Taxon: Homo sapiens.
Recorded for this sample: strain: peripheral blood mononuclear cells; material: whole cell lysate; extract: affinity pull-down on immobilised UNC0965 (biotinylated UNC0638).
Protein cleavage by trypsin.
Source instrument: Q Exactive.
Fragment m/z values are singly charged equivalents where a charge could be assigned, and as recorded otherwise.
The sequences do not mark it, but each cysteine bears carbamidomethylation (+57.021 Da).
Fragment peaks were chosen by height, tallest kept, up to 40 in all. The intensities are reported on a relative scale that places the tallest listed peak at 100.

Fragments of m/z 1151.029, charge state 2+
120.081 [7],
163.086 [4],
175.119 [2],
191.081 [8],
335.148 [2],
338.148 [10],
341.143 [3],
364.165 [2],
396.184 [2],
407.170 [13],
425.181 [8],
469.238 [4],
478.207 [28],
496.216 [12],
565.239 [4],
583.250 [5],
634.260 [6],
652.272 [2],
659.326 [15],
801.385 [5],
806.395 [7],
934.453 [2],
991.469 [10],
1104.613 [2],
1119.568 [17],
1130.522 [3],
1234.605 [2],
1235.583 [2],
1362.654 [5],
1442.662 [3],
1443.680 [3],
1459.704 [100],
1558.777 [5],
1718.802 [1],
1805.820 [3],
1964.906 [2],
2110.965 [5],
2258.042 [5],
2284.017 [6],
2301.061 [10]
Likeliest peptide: (+43.01)-FFSASCVPGADKGQFPNLCR [0.90]
Molecular formula: C100H149N29O30S2
Calculated mass: 2300.0467 Da
Intensity explained: 85%
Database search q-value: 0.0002
Precursor neutral mass: 2300.043 Da
Order not fixed by the main ion series: G9-A10, P16-L18
Peak assignments: 120.08 is Imm-F, 163.09 is a1, 175.12 is y1, 191.08 is b1, 335.15 is y2, 338.15 is b2, 341.14 is internal PGAD, 407.17 is b3-H2O, 425.18 is b3, 469.24 is internal PGADK, 478.21 is b4-H2O, 496.22 is b4, 565.24 is b5-H2O, 583.25 is b5, 659.33 is y5, 806.40 is y6, 934.45 is y7, 991.47 is y8, 1119.57 is y9, 1234.61 is y10, 1362.65 is y12, 1459.70 is y13, 1558.78 is y14, 1718.80 is y15, 1805.82 is y16, 2110.97 is y19